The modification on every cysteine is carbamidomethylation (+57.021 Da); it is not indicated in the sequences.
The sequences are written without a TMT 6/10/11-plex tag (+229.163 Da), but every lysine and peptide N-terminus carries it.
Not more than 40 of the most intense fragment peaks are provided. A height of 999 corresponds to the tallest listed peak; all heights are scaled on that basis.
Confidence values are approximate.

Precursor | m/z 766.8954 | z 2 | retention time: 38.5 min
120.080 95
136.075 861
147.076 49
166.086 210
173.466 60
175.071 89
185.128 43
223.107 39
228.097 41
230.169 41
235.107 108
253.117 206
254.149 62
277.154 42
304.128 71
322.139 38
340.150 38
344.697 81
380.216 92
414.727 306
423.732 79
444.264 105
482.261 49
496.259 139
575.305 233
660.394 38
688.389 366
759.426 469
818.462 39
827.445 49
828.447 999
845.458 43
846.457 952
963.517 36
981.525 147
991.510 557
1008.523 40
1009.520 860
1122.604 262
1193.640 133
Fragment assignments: {"y1 +F": 166.086, "y2 +S": 253.117, "y3 +S": 340.150, "b2 +VD": 444.264, "b3 +M": 575.305, "b4 +L": 688.389, "b5 +A": 759.426, "b6 +S": 846.457, "b7 +Y": 1009.520, "b8 +L": 1122.604, "b9 +A": 1193.640, "y2-18": 235.107, "y3-18": 322.139, "b6-18": 828.447, "b7-18": 991.510, "a4": 660.394, "a6": 818.462, "a7": 981.525, "SS-28 internal": 147.076, "SS internal": 175.071, "LA internal": 185.128, "YL internal": 277.154, "F immonium": 120.080, "Y immonium": 136.075, "tag ion": 230.169}
Peptide call: VDMLASYLASSF
Certainty: confident, 99%
PTMs: only the fixed ones | Chemical formula: C67[13C]4H110N13[15N]O21S | Calculated monoisotopic mass: 1531.7795 Da | Precursor error: -2.1 ppm | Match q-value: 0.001 | Protein match: 60S ribosomal protein L6 (CTHT_0009640, G0S0D6) | Taxon: Chaetomium thermophilum | Specificity: one end was not made by the enzyme | Order not fixed by the main ion series: V1-D2

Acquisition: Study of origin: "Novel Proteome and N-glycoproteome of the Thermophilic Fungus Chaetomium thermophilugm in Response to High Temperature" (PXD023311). The sample originates from Thermochaetoides thermophila. Conditions of this sample: strain: CGMCC 3.17990; material: mycelium; medium: CCM medium; time: 3 days growth; temperature: 30, 50 and 55 °C mixed in one TMT set; fraction: 3. Enzyme used for proteolysis: trypsin. For these measurements the instrument was Q Exactive Plus and fragmentation was done by HCD.